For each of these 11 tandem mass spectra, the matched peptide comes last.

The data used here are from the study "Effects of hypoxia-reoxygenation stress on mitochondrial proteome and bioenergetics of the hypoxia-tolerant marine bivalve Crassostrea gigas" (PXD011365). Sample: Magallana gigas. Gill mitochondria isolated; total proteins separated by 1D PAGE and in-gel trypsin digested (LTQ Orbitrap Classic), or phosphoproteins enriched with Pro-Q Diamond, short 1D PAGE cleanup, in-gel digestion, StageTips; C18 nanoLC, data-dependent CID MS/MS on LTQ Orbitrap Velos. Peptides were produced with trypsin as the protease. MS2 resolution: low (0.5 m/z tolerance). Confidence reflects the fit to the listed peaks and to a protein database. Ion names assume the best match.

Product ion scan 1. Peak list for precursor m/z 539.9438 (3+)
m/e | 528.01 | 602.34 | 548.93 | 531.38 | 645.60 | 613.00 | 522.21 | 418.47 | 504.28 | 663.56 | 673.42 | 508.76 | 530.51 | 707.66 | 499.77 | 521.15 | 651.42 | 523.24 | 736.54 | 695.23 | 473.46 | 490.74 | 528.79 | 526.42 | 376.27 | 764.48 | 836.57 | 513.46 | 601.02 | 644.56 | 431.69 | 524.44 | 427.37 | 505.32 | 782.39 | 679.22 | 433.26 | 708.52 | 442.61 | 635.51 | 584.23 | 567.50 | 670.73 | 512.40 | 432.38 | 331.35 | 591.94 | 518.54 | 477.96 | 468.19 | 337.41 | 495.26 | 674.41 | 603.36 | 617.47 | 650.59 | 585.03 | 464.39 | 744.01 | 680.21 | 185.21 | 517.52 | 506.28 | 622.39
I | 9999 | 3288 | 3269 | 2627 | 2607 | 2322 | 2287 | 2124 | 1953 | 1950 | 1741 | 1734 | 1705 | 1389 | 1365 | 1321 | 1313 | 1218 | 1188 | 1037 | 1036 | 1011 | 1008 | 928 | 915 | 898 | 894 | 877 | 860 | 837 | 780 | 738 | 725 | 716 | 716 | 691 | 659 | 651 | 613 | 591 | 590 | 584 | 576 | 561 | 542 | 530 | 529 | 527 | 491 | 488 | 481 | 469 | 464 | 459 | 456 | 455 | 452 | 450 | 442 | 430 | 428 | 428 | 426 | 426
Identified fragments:
331.35	y3
337.41	y7(2+)
433.26	b4-H2O
473.46	b8(2+)
504.28	b5-H2O
505.32	b5-H2O+i
508.76	b9(2+)
522.21	b5
531.38	y5
548.93	y10(2+)
601.02	b11(2+)
602.34	y6
603.36	y6+i
613.00	y12(2+)
644.56	b12(2+)
663.56	y13(2+)
673.42	y7
674.41	y7+i
736.54	b14(2+)
782.39	b7
836.57	y8
Proposed sequence: EYTGAPYYAAISALK (very high)
Modifications: none
Bond coverage: 10 of 14
Neutral mass: 1616.810 Da

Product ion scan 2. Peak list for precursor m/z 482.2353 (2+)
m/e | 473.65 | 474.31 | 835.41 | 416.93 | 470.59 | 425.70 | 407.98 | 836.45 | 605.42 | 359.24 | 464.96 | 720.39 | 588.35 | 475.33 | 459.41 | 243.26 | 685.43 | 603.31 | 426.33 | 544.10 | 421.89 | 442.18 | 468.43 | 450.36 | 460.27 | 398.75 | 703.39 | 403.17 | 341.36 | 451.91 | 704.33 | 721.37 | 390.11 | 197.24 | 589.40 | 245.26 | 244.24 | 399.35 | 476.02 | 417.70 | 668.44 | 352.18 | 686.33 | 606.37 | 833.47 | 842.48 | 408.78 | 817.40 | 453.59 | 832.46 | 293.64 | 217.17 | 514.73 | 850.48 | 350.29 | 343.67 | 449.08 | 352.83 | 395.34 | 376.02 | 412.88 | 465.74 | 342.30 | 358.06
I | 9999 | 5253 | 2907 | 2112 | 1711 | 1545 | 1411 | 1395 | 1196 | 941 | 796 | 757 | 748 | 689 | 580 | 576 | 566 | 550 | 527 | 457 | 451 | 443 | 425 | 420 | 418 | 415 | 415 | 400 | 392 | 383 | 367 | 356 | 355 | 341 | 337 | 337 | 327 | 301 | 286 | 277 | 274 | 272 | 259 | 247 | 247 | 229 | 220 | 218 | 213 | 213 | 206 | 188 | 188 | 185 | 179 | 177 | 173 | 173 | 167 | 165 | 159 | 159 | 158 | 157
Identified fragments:
243.26	y2-H2O
359.24	b3
407.98	b7-H2O(2+)
416.93	b7(2+)
442.18	b4-H2O
460.27	b4
473.65	prec-H2O(2+)
605.42	y5
606.37	y5+i
685.43	b6-H2O
720.39	y6
721.37	y6+i
817.40	y7-H2O
832.46	b7
835.41	y7
836.45	y7+i
Proposed sequence: KDDTKDEL (very high)
Modifications: none
Bond coverage: 5 of 7
Neutral mass: 962.456 Da

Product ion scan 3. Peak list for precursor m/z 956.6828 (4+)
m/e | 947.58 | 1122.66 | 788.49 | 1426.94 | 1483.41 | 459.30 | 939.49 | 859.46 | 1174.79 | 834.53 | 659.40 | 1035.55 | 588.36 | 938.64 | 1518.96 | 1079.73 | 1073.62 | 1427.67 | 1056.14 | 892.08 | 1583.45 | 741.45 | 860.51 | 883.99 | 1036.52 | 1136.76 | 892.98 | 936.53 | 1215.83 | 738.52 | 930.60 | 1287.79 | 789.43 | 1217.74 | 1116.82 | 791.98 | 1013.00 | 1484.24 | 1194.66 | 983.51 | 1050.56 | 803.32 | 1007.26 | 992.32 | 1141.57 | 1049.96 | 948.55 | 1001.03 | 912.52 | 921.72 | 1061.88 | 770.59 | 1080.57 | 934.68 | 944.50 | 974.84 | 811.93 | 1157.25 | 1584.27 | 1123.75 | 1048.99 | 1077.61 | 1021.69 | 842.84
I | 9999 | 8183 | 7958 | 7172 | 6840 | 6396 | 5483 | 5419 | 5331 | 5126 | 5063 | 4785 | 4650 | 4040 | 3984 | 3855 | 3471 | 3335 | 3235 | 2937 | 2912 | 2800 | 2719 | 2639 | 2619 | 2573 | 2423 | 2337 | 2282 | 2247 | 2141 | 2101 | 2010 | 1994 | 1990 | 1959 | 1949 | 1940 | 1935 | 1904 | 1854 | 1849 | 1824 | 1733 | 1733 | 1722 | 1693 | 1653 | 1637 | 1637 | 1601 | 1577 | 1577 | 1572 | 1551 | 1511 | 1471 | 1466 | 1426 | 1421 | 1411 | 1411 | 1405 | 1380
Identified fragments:
459.30	y4
588.36	y5
659.40	y6
738.52	b14(2+)
788.49	y7
789.43	y7+i
811.93	b15(2+)
834.53	y16(2+)
859.46	y8
860.51	y8+i
892.08	b16(2+)
1021.69	y19(2+)
1035.55	b9 or b18(2+)
1136.76	b20(2+)
1215.83	b22(2+)
1287.79	b24(2+)
1426.94	b26(2+)
1483.41	b27(2+)
1518.96	b28(2+)
1583.45	b29(2+)
Proposed sequence: VEVYSQSNKPGSQAFC[+57.0215]WTSDGTGSYDIAEAEGVQR (high)
Modifications: carbamidomethylation on C16
Bond coverage: 13 of 34
Neutral mass: 3822.702 Da

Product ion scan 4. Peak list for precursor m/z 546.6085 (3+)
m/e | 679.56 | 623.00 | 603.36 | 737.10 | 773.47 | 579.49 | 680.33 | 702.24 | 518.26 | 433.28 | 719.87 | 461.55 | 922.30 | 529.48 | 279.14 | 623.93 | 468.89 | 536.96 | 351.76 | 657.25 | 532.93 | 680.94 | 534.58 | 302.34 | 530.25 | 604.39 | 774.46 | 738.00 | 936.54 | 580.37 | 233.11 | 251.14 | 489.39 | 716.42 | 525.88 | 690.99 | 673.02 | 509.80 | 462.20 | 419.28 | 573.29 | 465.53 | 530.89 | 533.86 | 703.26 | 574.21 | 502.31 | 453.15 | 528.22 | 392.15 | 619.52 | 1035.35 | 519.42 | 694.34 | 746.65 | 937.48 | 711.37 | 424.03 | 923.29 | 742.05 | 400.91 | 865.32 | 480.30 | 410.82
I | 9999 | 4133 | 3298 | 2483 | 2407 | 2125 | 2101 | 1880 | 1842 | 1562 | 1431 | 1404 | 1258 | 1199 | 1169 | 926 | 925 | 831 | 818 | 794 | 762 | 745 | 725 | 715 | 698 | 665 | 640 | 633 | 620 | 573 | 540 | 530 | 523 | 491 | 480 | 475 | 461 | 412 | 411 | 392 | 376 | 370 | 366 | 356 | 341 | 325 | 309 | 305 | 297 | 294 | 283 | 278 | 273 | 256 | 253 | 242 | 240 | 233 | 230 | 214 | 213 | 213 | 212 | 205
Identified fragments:
351.76	b5(2+)
433.28	b6(2+)
461.55	b7(2+)
468.89	y8(2+)
518.26	b8(2+)
532.93	y9(2+)
603.36	y5
604.39	y5+i
673.02	b11(2+)
702.24	b5
703.26	b5+i
716.42	y6
773.47	y7
774.46	y7+i
865.32	b6
922.30	b7
923.29	b7+i
936.54	y8
937.48	y8+i
1035.35	b8
Proposed sequence: HFC[+57.0215]EQYGLPVIFK (very high)
Modifications: carbamidomethylation on C3
Bond coverage: 6 of 12
Neutral mass: 1636.804 Da

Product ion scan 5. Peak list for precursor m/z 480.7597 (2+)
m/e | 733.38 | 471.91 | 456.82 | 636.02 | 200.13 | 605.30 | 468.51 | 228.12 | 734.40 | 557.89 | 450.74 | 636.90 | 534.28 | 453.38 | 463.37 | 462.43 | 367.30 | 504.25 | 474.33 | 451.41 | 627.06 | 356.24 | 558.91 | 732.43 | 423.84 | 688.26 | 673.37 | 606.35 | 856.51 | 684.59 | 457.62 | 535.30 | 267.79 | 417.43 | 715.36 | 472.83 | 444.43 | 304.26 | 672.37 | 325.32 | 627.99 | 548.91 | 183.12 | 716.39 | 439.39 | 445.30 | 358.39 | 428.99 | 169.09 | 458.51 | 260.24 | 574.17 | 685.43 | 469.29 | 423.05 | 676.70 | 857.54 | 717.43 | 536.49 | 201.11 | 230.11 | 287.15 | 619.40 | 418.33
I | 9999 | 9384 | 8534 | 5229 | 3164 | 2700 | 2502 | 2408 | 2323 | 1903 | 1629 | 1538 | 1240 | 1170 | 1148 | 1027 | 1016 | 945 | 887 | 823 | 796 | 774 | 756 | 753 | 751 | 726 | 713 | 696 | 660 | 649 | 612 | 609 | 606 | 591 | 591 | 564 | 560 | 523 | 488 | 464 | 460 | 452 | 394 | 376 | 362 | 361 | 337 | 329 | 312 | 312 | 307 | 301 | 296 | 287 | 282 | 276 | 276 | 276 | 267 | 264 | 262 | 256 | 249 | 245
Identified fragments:
200.13	a2
228.12	b2
287.15	y2-NH3
304.26	y2
356.24	b3
367.30	y6(2+)
471.91	prec-H2O(2+)
504.25	y4
605.30	y5
606.35	y5+i
715.36	y6-H2O
733.38	y6
734.40	y6+i
Proposed sequence: NIQTSLER (very high)
Modifications: none
Bond coverage: 4 of 7
Neutral mass: 959.505 Da

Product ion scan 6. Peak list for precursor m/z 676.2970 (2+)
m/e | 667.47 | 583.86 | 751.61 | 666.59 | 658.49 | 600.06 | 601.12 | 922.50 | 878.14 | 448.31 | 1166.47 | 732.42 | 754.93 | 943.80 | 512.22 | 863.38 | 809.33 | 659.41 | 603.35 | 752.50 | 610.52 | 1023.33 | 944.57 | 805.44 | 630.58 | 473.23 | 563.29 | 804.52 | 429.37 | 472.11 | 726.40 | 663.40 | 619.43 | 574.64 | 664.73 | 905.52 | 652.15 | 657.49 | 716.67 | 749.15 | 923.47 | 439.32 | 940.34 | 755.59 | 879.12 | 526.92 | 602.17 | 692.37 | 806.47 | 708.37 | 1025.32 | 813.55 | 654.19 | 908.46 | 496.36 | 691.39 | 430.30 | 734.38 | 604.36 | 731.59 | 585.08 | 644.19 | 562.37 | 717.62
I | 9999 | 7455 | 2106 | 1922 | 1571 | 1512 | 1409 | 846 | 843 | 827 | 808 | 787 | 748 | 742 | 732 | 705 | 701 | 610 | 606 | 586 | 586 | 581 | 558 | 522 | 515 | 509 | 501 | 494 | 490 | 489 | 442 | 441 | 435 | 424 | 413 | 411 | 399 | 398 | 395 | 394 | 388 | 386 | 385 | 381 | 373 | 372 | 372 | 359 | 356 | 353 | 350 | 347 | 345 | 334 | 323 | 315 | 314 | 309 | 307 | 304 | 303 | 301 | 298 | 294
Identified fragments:
472.11	b4-NH3
473.23	y3
667.47	prec-H2O(2+)
732.42	y5
863.38	y6
1023.33	y7
1025.32	b8-NH3
Proposed sequence: QSLC[+57.0215]MMQYYK (very high)
Modifications: carbamidomethylation on C4
Bond coverage: 4 of 9
Neutral mass: 1350.579 Da

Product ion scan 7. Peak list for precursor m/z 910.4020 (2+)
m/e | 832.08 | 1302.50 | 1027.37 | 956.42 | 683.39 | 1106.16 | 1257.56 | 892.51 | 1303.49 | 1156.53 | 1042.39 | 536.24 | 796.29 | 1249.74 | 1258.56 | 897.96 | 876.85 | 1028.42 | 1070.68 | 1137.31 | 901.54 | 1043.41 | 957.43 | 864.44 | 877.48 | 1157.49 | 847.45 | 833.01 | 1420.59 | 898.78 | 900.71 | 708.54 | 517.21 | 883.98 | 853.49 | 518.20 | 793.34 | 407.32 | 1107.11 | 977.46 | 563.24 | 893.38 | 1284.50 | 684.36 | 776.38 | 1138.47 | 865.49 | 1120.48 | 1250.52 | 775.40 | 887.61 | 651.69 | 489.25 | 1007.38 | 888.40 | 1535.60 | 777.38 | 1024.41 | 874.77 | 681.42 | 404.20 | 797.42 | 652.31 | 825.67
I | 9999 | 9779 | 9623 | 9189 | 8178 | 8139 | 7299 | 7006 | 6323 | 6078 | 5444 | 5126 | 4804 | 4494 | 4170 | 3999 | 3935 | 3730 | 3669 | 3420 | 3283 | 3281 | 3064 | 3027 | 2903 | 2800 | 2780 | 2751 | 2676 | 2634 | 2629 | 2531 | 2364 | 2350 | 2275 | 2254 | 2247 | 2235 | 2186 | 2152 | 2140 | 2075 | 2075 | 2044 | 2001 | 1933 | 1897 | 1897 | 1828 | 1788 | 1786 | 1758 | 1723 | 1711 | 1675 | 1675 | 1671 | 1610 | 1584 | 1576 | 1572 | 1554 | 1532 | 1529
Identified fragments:
407.32	y3
536.24	y4
563.24	b5
683.39	y5
684.36	y5+i
775.40	b7-H2O
776.38	b7-NH3
793.34	b7
796.29	y6
797.42	y6+i
847.45	b8-NH3
864.44	b8
865.49	b8+i
901.54	prec-H2O(2+)
956.42	y7
957.43	y7+i
1007.38	b9-NH3
1024.41	b9
1027.37	y8
1028.42	y8+i
1120.48	b10-NH3
1137.31	b10
1138.47	b10+i
1156.53	y9
1157.49	y9+i
1257.56	y10
1258.56	y10+i
1284.50	b11
1420.59	y11
1535.60	y12
Proposed sequence: GNLDYTEAC[+57.0215]IFETMR (very high)
Modifications: carbamidomethylation on C9
Bond coverage: 10 of 14
Neutral mass: 1818.789 Da

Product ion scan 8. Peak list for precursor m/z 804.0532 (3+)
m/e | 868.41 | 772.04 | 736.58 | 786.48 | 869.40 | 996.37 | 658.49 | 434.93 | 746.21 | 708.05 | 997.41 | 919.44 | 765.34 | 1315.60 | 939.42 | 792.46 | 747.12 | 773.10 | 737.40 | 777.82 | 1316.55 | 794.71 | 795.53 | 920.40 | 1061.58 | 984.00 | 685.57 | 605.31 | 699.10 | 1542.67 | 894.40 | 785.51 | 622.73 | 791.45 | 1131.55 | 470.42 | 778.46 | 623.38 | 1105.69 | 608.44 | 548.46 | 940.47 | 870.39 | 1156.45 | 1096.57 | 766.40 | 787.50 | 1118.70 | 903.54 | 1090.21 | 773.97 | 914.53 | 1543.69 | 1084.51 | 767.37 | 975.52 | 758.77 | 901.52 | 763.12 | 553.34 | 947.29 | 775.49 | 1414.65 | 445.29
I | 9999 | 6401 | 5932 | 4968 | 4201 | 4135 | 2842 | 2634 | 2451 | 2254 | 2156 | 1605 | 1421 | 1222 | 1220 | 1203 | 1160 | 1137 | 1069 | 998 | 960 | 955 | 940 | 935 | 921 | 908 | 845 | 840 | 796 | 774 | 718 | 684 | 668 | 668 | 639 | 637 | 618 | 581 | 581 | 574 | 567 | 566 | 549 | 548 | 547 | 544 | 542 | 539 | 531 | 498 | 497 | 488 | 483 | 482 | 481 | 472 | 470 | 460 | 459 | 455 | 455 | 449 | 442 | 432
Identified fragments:
434.93	y7(2+)
622.73	b12(2+)
658.49	b13(2+)
708.05	b14(2+)
736.58	b15(2+)
746.21	y14(2+)
772.04	b16(2+)
868.41	y7
869.40	y7+i
919.44	b9
920.40	b9+i
939.42	y8
940.47	y8+i
996.37	y9
997.41	y9+i
1084.51	y20(2+)
1090.21	b21(2+)
1118.70	b22(2+)
1131.55	b11
1315.60	b13
1316.55	b13+i
1414.65	b14
1542.67	b16
1543.69	b16+i
Proposed sequence: AGDLNLDGYPDLAVGAPYDNFGR (high)
Modifications: none
Bond coverage: 10 of 22
Neutral mass: 2409.138 Da

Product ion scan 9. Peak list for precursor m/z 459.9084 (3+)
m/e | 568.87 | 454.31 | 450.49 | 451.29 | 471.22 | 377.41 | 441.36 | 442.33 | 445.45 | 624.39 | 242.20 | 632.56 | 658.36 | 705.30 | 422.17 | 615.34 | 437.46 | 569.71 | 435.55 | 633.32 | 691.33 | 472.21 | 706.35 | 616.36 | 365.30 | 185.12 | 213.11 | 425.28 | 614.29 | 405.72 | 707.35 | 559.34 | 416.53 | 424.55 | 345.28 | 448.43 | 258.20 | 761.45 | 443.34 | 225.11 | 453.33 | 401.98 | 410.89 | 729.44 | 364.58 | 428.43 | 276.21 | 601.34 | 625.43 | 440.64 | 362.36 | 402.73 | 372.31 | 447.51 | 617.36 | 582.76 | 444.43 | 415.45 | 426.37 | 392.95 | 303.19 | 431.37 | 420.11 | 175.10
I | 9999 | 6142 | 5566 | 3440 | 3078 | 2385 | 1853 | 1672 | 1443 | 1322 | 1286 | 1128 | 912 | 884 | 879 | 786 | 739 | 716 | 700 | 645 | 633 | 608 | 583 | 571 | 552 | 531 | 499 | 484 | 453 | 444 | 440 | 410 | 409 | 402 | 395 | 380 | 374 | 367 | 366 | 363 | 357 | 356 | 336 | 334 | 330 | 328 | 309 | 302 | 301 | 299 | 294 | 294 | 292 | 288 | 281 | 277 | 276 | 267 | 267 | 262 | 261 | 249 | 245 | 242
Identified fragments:
242.20	b2
377.41	y6(2+)
422.17	y12(3+)
445.45	y8-H2O(2+) or b9(2+)
471.22	b5
472.21	b5+i
568.87	y11(2+)
Proposed sequence: IQGGDPGHQIVEK (very high)
Modifications: none
Bond coverage: 4 of 12
Neutral mass: 1376.703 Da

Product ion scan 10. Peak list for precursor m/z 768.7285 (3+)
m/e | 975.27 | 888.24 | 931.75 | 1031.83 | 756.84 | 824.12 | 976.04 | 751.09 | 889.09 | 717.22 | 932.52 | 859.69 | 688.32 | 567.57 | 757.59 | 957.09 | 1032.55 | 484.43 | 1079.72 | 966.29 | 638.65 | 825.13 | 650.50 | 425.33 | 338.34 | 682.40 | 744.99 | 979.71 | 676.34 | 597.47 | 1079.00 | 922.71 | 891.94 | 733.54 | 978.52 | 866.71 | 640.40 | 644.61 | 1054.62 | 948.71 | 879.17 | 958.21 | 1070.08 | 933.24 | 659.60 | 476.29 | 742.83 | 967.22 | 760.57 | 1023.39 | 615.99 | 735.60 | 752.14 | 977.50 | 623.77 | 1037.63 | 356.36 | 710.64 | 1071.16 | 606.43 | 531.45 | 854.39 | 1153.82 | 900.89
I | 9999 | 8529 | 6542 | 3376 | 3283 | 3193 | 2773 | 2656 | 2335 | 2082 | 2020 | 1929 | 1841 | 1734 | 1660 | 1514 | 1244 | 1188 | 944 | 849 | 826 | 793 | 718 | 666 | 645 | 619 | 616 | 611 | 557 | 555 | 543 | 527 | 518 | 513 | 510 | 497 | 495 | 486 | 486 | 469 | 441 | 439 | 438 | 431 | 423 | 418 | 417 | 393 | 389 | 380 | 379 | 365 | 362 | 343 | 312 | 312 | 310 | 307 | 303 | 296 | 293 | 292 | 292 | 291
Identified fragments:
356.36	b3
567.57	y10(2+) or y16-H2O(3+)
640.40	b7-H2O
676.34	y6
688.32	y20(3+)
717.22	y13(2+)
733.54	y7
824.12	y15(2+)
854.39	b9-H2O
859.69	y16(2+)
888.24	y17(2+)
900.89	b18(2+)
931.75	y18(2+)
966.29	y19-H2O(2+) or y19-NH3(2+)
975.27	y19(2+)
977.50	y9
1031.83	y20(2+)
1079.72	b21(2+)
Proposed sequence: ELLSSGADVDAIREDGATPLFK (very high)
Modifications: none
Bond coverage: 12 of 21
Neutral mass: 2303.164 Da

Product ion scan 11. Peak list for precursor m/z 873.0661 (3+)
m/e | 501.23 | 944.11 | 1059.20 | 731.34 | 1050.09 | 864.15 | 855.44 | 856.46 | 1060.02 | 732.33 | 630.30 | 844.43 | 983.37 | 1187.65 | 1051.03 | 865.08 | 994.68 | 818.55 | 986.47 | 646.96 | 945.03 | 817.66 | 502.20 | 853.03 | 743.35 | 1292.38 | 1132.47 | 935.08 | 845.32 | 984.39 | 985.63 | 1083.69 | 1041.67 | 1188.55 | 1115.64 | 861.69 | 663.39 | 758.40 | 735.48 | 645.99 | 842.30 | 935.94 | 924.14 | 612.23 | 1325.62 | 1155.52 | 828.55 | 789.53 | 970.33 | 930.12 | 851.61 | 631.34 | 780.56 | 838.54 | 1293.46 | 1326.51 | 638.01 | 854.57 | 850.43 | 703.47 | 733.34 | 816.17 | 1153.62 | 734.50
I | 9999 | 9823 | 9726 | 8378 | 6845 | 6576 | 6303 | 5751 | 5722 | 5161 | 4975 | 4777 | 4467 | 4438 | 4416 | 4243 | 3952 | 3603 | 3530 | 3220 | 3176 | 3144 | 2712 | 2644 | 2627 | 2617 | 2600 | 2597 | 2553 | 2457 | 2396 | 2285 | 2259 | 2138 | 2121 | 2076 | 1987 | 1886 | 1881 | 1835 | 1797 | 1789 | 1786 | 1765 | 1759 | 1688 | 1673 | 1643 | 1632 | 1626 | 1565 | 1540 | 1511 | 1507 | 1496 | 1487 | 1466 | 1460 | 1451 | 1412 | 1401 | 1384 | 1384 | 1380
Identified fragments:
501.23	y4
502.20	y4+i
630.30	y5
631.34	y5+i
646.96	y10(2+)
663.39	b12(2+)
703.47	y11(2+)
731.34	y6
732.33	y6+i
743.35	b13(2+)
789.53	y13(2+)
817.66	y14(2+)
844.43	y7
845.32	y7+i
935.08	b16-H2O(2+)
944.11	b16(2+)
983.37	b8
984.39	b8+i
994.68	b17(2+)
1050.09	b18-H2O(2+)
1059.20	b18(2+)
1132.47	y9
1155.52	b10
1187.65	b20(2+)
1325.62	b12
1326.51	b12+i
Proposed sequence: LIDHYQNVGDGLC[+57.0215]C[+57.0215]QLTEPC[+57.0215]PK (very high)
Modifications: carbamidomethylation on C13, carbamidomethylation on C14 and carbamidomethylation on C20
Bond coverage: 11 of 21
Neutral mass: 2616.176 Da